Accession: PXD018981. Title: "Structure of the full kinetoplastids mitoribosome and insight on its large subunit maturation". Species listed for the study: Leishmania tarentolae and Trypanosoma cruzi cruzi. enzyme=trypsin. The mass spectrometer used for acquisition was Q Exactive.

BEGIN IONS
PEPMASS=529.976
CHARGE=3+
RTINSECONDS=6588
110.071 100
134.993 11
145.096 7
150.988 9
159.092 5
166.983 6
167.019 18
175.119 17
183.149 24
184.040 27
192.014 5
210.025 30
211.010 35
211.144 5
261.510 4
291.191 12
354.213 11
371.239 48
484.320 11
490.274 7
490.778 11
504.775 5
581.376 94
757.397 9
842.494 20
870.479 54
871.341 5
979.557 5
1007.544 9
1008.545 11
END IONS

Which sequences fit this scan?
{"TAWRELLHPLPVR": "secure"}

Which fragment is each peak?
immonium H at 110.071; a2 at 145.096; immonium W at 159.092; y1 at 175.119; internal PL-CO at 183.149; internal PL at 211.144; y5(2+) at 291.191; y3-NH3 at 354.213; y3 at 371.239; y4 at 484.320; y5 at 581.376; b6 at 757.397; b7 at 870.479; b8 at 1007.544; b8 isotope at 1008.545